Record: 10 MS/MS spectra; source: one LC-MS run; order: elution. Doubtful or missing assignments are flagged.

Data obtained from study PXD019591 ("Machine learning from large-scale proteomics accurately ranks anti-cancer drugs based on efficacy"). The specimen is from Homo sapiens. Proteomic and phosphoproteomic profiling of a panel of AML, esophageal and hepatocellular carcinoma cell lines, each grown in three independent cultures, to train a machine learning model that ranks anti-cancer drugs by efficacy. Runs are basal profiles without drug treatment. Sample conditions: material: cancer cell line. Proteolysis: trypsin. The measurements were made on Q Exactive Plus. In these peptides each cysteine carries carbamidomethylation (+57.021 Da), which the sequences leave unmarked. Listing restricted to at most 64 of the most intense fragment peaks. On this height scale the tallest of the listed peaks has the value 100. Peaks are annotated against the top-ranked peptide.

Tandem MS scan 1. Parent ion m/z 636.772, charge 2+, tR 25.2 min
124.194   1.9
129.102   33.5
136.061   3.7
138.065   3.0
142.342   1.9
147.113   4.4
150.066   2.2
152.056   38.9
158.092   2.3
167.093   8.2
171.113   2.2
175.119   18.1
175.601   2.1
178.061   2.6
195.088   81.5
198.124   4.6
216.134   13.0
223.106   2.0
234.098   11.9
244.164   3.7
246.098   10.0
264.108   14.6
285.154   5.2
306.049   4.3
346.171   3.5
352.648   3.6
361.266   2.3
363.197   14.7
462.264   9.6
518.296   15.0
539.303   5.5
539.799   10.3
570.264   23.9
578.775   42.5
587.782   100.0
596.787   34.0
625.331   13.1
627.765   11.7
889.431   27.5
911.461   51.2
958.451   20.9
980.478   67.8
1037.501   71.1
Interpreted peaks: y1 = 175.119, y3 = 363.197, y4 = 462.264, y5 = 625.331, y8 = 911.461, b2 = 195.088, y1-17 = 158.092, y3-17 = 346.171, y9-98 = 980.478, y10-98 = 1037.501, b3-98 = 264.108, a2 = 167.093, prec-98^2+ = 587.782, prec-18^2+ = 627.765
Best hit: HGS[+79.9663]GTQYVSTR
Probability: 95%

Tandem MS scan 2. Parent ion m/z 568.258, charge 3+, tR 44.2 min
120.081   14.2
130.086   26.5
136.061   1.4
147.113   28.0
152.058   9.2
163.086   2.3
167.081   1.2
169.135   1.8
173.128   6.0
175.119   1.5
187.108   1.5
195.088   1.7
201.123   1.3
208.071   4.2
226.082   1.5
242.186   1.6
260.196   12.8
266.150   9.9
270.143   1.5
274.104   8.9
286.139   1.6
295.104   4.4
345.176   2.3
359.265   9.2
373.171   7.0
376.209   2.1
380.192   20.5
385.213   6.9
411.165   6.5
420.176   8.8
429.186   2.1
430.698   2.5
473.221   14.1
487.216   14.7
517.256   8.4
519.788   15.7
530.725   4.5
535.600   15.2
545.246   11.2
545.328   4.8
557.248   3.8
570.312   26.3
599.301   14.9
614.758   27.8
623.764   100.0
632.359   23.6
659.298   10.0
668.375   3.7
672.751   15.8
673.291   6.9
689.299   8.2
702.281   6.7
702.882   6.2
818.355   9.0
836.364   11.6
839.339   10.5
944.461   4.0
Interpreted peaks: y1 = 147.113, y2 = 260.196, y3 = 359.265, y5 = 545.328, y6 = 632.359, y7^2+ = 385.213, y11^2+ = 599.301, b2 = 226.082, b12^2+ = 672.751, y1-17 = 130.086, y2-18 = 242.186, y7-18^2+ = 376.209, b2-18 = 208.071, b3-98 = 295.104, b5-98 = 545.246, b7-98 = 689.299, b8-98 = 836.364, b9-98^2+ = 487.216, b12-98^2+ = 623.764, b13-98^2+ = 673.291, prec-98^3+ = 535.600, int. HG = 195.088, int. SAD = 274.104, int. ADV = 286.139, int. SADV = 373.171, int. HGSF = 429.186, immonium F = 120.081
Best hit: [-17.0265]-QNS[+79.9663]LHGSFHSADVLK
Probability: 98%

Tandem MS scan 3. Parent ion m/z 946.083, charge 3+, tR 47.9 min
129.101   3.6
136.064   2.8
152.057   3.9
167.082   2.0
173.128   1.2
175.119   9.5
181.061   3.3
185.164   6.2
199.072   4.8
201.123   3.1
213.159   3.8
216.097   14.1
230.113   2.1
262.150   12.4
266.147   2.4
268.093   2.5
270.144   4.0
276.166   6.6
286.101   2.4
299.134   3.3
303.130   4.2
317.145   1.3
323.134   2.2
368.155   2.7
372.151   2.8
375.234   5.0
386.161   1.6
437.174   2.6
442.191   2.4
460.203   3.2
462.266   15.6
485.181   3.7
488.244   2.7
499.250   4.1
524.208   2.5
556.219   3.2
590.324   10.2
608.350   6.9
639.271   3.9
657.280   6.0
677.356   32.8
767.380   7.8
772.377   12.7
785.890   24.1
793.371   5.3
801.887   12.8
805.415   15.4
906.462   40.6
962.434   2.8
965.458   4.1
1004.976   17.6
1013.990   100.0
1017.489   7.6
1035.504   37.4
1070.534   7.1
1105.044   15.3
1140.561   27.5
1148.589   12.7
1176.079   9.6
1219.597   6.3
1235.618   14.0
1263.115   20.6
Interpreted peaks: y1 = 175.119, y2 = 262.150, y3 = 375.234, y4 = 462.266, y5 = 590.324, y6 = 677.356, y7 = 805.415, y8 = 906.462, y9 = 1035.504, y10 = 1148.589, y11 = 1235.618, y14^2+ = 767.380, b2 = 216.097, b3 = 303.130, b10 = 962.434, y9-18 = 1017.489, y15-98^2+ = 801.887, b2-17 = 199.072, b3-17 = 286.101, b4-18 = 372.151, b7-18 = 657.280, int. SL-28 = 173.128, int. SL = 201.123, int. TQ = 230.113, int. PSN = 299.134, int. TQS = 317.145, int. PSNSL = 499.250
Best hit: SQSSEGVSSLSSS[+79.9663]PSNSLETQSQSLSR
Probability: 90%

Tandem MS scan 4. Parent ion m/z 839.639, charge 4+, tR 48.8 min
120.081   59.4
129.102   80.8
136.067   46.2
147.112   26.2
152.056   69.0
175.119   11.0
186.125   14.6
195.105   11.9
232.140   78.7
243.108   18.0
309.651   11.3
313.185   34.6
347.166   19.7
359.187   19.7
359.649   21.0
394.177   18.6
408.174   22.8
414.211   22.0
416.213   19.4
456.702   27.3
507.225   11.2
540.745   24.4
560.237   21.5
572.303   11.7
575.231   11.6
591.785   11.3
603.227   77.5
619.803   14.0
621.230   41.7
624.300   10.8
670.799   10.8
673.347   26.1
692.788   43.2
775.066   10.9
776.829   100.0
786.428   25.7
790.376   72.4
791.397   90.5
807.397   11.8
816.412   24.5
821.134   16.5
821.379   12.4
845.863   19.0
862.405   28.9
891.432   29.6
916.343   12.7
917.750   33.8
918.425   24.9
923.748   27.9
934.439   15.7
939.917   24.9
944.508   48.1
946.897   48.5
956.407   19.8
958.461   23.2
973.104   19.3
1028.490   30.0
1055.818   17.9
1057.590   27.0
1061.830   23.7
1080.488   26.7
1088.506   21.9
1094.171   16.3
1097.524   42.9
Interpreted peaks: y1 = 147.112, b4 = 416.213, b6 = 572.303, b7 = 673.347, b8 = 786.428, b10 = 944.508, b11 = 1057.590, b18^2+ = 934.439, b28^3+ = 973.104, y1-18 = 129.102
Best hit: KATDGVTLTGINQTGDQS[+79.9663]LPS[+79.9663]KPSSVSSYEK
Probability: 10%
Other candidates: KATDGVTLTGINQT[+79.9663]GDQS[+79.9663]LPSKPSSVSSYEK (5%); KATDGVTLTGINQTGDQSLPSKPSS[+79.9663]VSS[+79.9663]YEK (5%); KATDGVTLTGINQTGDQSLPS[+79.9663]KPSSVS[+79.9663]SYEK (5%)
Too few site-determining ions to place the modification firmly.

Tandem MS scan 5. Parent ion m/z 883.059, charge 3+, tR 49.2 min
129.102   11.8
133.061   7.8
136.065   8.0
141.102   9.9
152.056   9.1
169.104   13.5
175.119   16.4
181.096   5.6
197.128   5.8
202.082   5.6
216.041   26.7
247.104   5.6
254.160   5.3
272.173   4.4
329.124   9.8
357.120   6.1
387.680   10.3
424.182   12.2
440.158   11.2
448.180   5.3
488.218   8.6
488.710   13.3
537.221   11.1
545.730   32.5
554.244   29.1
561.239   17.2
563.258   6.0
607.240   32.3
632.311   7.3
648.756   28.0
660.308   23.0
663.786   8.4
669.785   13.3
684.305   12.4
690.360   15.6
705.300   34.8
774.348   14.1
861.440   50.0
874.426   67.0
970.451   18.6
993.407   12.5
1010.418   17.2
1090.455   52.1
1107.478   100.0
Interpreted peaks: y1 = 133.061, y2 = 247.104, y4 = 448.180, y6 = 684.305, y9 = 1010.418, y10 = 1107.478, y10^2+ = 554.244, b9 = 970.451, b10^2+ = 607.240, b11^2+ = 663.786, y9-17 = 993.407, y10-17 = 1090.455, y10-17^2+ = 545.730, b12-18^2+ = 705.300, a2 = 141.102, int. NS = 202.082, int. IY[+79.9663]-28 = 329.124, int. IY[+79.9663] = 357.120, int. PPND = 424.182, int. PPNDH = 561.239, int. PNDHV = 563.258, int. PPNDHV = 660.308, immonium Y(ph) = 216.041
Best hit: APTDDDKNIY[+79.9663]LTLPPNDHVNSNN
Probability: 90%

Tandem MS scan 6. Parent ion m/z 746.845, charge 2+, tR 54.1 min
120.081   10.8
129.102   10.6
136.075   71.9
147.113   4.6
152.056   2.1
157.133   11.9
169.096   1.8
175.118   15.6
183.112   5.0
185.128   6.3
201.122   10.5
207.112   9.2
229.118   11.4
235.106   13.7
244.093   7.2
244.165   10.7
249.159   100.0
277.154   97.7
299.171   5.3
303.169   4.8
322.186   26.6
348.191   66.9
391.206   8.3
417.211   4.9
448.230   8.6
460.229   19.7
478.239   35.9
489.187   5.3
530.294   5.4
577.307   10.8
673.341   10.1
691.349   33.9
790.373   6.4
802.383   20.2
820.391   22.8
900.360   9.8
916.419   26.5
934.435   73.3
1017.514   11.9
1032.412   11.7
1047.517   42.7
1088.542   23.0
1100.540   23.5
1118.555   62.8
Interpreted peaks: y1 = 175.118, y2 = 322.186, y3 = 489.187, y8 = 1032.412, b2 = 277.154, b3 = 348.191, y3-98 = 391.206, y4-98 = 478.239, y5-98 = 577.307, y6-98 = 691.349, y7-98 = 820.391, y7-18 = 900.360, y8-98 = 934.435, y9-98 = 1047.517, y10-98 = 1118.555, a2 = 249.159, int. AL-28 = 157.133, int. AL = 185.128, int. YA-28 = 207.112, int. YA = 235.106, int. NE = 244.093, int. ALN = 299.171, immonium F = 120.081, immonium Y = 136.075
Best hit: IYALNENVSS[+79.9663]FR
Probability: 98%

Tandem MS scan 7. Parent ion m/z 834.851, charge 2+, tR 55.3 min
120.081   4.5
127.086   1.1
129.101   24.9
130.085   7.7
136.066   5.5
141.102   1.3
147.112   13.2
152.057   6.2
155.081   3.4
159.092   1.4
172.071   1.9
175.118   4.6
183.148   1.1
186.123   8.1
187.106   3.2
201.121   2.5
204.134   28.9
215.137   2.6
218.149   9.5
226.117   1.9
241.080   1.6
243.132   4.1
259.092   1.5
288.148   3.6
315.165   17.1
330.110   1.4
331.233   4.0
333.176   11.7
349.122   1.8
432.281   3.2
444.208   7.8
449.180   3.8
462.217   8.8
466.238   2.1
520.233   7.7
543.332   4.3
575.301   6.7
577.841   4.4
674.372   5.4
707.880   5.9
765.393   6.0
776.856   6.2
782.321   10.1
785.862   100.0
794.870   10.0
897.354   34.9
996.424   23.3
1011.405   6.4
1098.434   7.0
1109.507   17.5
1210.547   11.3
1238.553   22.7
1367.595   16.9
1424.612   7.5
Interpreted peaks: y1 = 147.112, y2 = 204.134, y3 = 333.176, y4 = 462.217, y5 = 575.301, y6 = 674.372, b2 = 288.148, y1-18 = 129.101, y1-17 = 130.085, y2-18 = 186.123, y2-17 = 187.106, y3-18 = 315.165, y4-18 = 444.208, b4-98 = 520.233, b6-98 = 782.321, b7-98 = 897.354, b7-98^2+ = 449.180, b8-98 = 996.424, b9-98 = 1109.507, b10-98 = 1238.553, b11-98 = 1367.595, b12-98 = 1424.612, prec-98^2+ = 785.862, int. LE-28 = 215.137, int. EE-18 = 241.080, int. LE = 243.132, int. EE = 259.092, immonium F = 120.081
Best hit: RMYS[+79.9663]FDDVLEEGK
Probability: 99%

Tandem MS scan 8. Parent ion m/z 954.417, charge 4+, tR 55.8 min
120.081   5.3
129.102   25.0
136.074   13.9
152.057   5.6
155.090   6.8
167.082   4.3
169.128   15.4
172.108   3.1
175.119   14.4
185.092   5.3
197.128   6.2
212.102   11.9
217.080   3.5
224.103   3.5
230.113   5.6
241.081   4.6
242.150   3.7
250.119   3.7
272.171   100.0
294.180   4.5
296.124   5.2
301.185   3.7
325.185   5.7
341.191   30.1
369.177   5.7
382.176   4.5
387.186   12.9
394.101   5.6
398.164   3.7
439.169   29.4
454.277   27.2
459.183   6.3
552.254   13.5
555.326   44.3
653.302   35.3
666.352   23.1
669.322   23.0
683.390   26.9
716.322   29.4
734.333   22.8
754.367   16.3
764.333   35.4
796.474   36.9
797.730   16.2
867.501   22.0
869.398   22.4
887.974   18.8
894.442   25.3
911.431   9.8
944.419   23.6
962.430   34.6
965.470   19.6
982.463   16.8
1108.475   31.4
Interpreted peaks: y1 = 175.119, y2 = 272.171, y3 = 439.169, y4 = 552.254, y5 = 653.302, y7 = 894.442, y8 = 965.470, b3 = 387.186, b6 = 734.333, b8 = 962.430, y3-98 = 341.191, y4-98 = 454.277, y5-98 = 555.326, y6-98 = 683.390, y6-17 = 764.333, y6-18^2+ = 382.176, y7-98 = 796.474, y8-98 = 867.501, b3-18 = 369.177, b3-18^2+ = 185.092, b6-18 = 716.322, b8-18 = 944.419, int. PV = 197.128, int. TQ-18 = 212.102, int. SE = 217.080, int. TQ = 230.113, int. LQ = 242.150, int. PVQ = 325.185, int. PES[+79.9663] = 394.101, int. PGEN = 398.164, int. NSEQ = 459.183, immonium Y = 136.074
Best hit: EKEPSYPMPVQETQAPES[+79.9663]PGENSEQALQTLS[+79.9663]PR
Probability: 65%
Other candidates: EKEPSYPMPVQET[+79.9663]QAPESPGENSEQALQTLS[+79.9663]PR (15%); EKEPSYPMPVQETQAPESPGENS[+79.9663]EQALQTLS[+79.9663]PR (10%)
Too few site-determining ions to place the modification firmly.

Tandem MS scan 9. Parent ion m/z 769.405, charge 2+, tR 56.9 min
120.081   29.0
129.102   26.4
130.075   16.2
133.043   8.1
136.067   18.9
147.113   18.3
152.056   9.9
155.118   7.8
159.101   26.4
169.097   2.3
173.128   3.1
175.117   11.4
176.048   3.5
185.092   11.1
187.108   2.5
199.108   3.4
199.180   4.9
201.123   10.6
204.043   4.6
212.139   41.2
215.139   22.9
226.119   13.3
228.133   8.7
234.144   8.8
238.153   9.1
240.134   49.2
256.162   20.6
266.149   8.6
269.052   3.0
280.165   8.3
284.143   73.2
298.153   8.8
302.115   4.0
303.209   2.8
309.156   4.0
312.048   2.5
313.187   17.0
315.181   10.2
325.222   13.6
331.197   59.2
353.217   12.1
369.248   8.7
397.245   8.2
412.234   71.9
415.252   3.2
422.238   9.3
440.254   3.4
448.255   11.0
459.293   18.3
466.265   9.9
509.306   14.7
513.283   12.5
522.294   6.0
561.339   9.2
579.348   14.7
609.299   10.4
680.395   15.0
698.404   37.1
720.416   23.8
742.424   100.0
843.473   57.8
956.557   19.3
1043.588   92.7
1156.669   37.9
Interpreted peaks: y1 = 147.113, y2 = 234.144, y3 = 331.197, y4 = 459.293, y6 = 742.424, y7 = 843.473, y7^2+ = 422.238, y8 = 956.557, y9 = 1043.588, y9^2+ = 522.294, y10 = 1156.669, b2 = 269.052, y1-18 = 129.102, y3-18 = 313.187, b4-98 = 397.245, b7-98 = 698.404, prec-98^2+ = 720.416, int. SI-28 = 173.128, int. PS = 185.092, int. TP = 199.108, int. SI = 201.123, int. LT = 215.139, int. WK = 315.181, int. PWK = 412.234, int. ISLT = 415.252, int. TPWK = 513.283
Best hit: T[+79.9663]SIISLTPWKPSK
Probability: 80%
Other candidates: TS[+79.9663]IISLTPWKPSK (20%)
Too few site-determining ions to place the modification firmly.

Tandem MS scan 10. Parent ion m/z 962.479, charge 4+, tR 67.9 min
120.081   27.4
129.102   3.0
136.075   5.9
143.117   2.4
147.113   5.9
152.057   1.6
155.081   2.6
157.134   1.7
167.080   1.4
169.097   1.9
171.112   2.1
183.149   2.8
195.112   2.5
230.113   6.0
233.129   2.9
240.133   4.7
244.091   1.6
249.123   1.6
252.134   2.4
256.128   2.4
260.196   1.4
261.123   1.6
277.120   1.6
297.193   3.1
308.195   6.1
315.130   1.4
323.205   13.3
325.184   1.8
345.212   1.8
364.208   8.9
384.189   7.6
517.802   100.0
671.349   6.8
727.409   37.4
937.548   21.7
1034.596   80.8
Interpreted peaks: y1 = 147.113, y2 = 260.196, y8 = 727.409, y8^2+ = 364.208, y10 = 937.548, y11 = 1034.596, y11^2+ = 517.802, b2 = 249.123, y1-18 = 129.102, int. LG-28 = 143.117, int. PG = 155.081, int. LG = 171.112, int. PP = 195.112, int. QT = 230.113, int. FE = 277.120, int. PPL = 308.195, int. PPK = 323.205, immonium F = 120.081
Best hit: FTSSQTQS[+79.9663]PTPPKPPSPSFELGLSSFPPLPGAAGNLK
Probability: 15%
Other candidates: FTSSQTQSPTPPKPPS[+79.9663]PSFELGLSSFPPLPGAAGNLK (15%); FTSSQTQSPT[+79.9663]PPKPPSPSFELGLSSFPPLPGAAGNLK (5%)
Too few site-determining ions to place the modification firmly.